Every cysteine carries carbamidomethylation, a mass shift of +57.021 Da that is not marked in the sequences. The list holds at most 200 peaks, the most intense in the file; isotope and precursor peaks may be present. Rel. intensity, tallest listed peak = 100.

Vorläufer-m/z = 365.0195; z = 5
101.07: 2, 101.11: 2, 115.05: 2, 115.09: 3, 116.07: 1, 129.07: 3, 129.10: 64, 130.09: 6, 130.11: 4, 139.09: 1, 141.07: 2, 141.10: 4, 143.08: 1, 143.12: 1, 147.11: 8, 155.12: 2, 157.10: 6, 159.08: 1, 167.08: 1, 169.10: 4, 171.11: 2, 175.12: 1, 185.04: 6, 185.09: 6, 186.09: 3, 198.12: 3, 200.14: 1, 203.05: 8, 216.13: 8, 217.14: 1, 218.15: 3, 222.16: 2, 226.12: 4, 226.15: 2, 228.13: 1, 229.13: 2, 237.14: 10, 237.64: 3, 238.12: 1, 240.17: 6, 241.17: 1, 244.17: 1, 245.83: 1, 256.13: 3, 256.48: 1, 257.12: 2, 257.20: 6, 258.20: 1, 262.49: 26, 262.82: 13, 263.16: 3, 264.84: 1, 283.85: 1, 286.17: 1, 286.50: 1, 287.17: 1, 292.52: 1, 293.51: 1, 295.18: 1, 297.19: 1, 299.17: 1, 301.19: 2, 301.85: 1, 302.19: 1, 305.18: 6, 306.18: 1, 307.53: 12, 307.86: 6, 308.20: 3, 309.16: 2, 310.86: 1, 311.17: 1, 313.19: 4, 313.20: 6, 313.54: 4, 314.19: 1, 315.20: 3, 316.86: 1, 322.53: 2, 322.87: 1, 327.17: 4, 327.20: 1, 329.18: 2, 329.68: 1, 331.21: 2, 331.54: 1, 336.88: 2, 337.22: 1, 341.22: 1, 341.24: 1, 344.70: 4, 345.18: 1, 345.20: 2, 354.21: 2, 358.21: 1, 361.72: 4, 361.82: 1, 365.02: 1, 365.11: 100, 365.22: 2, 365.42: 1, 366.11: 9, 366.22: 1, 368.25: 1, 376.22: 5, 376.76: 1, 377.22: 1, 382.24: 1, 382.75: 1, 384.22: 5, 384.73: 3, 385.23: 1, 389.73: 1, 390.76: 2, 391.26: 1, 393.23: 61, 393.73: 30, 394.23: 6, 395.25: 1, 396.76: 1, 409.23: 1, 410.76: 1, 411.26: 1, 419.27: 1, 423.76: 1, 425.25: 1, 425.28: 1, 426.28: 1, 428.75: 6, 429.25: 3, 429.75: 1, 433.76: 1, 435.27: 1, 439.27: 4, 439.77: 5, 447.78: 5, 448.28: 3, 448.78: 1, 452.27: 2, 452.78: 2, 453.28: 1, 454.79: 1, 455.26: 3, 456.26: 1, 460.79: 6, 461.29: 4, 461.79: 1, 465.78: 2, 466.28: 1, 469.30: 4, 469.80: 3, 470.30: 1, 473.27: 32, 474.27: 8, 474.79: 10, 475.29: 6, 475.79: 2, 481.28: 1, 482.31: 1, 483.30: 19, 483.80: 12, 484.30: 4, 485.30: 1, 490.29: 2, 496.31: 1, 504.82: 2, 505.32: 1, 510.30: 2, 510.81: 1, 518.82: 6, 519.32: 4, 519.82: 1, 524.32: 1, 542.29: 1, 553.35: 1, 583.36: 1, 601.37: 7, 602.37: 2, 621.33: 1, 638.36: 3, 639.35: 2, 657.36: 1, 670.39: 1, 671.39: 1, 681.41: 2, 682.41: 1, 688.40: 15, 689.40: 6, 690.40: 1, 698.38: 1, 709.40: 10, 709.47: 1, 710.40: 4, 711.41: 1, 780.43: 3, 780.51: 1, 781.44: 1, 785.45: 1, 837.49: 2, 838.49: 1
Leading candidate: KKPQKVAGGAAPSKPASAK [confident, 99%]
Mods: none; Molecular formula: C80H141N25O23; Calculated monoisotopic mass: 1820.0632 Da; Precursor error: -1.1 ppm; Backbone bonds with an ion: 15 of 18; Protein: Nucleolar and coiled-body phosphoprotein 1 (NOLC1, Q14978); Protein positions: 492-510; Neutral mass: 1820.061 Da
Peak assignments:
imm(Q) 101.07
a(1) 101.11
internal-GG 115.05
internal-AA-CO 115.09
internal-AG 129.07
b(2)²⁺ 129.10
y(1)-NH3 130.09
internal-AS-H2O 141.07
internal-AP-CO 141.10
internal-AA 143.08
internal-VA-CO 143.12
y(1) 147.11
internal-PS-CO 157.10
internal-AS 159.08
internal-PS-H2O 167.08
internal-AP 169.10
internal-VA 171.11
internal-PS 185.09
internal-AGG 186.09
internal-PQ-CO 198.12
y(2)-H2O 200.14
internal-SK 216.13
internal-SK+i 217.14
y(2) 218.15
internal-PQ 226.12
internal-KP 226.15
y(5)-H2O²⁺ 228.13
y(5)²⁺ 237.14
y(5)²⁺+i 237.64
internal-APS-H2O 238.12
b(2)-NH3 240.17
b(2)-NH3+i 241.17
internal-APS 256.13
internal-AGGA 257.12
b(2) 257.20
b(2)+i 258.20
y(8)³⁺ 262.49
y(8)³⁺+i 262.82
y(8)³⁺+2i 263.16
y(9)³⁺ 286.17
y(9)³⁺+i 286.50
y(3)-H2O 287.17
internal-PSK-H2O 295.18
b(5)-NH3²⁺ 297.19
y(6)²⁺ 301.19
y(3) 305.18
y(3)+i 306.18
internal-PSK 313.19
internal-PSK+i 314.19
b(10)³⁺ 322.53
b(10)³⁺+i 322.87
internal-AAPS 327.17
y(7)²⁺ 344.70
y(7)²⁺+i 345.20
internal-KPQ 354.21
y(4)-H2O 358.21
parent⁵⁺ 365.02
parent⁵⁺+i 365.22
parent⁵⁺+2i 365.42
y(4) 376.22
y(4)+i 377.22
b(7)-NH3²⁺ 382.24
b(7)-NH3²⁺+i 382.75
y(8)-H2O²⁺ 384.22
y(8)-H2O²⁺+i 384.73
y(8)-H2O²⁺+2i 385.23
b(7)²⁺ 390.76
b(7)²⁺+i 391.26
y(8)²⁺ 393.23
y(8)²⁺+i 393.73
y(8)²⁺+2i 394.23
b(8)-NH3²⁺ 410.76
b(8)²⁺ 419.27
y(9)²⁺ 428.75
y(9)²⁺+i 429.25
y(9)²⁺+2i 429.75
b(9)-NH3²⁺ 439.27
b(9)²⁺ 447.78
b(9)²⁺+i 448.28
b(9)²⁺+2i 448.78
internal-PQKV 453.28
y(5)-H2O 455.26
y(5)-H2O+i 456.26
y(5) 473.27
y(5)+i 474.27
b(10)-NH3²⁺ 474.79
b(10)-NH3²⁺+i 475.29
b(10)-NH3²⁺+2i 475.79
internal-PSKPA 481.28
b(4) 482.31
b(10)²⁺ 483.30
b(10)²⁺+i 483.80
b(10)²⁺+2i 484.30
b(11)-NH3²⁺ 510.30
b(11)-NH3²⁺+i 510.81
b(11)²⁺ 518.82
b(11)²⁺+i 519.32
b(11)²⁺+2i 519.82
internal-PQKVA 524.32
y(6)-H2O 583.36
y(6) 601.37
y(6)+i 602.37
y(15)²⁺ 670.39
y(7) 688.40
y(7)+i 689.40
y(7)+2i 690.40
b(6) 709.47
b(7) 780.51
y(8) 785.45

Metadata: Sample species: Homo sapiens. Recorded for this sample: strain: K562; material: nuclear fraction; extract: total protein; method: nanoLC-MS/MS Q Exactive Plus, data-dependent; fraction: unfractionated. Proteolytic enzyme: trypsin. Fragmented by HCD.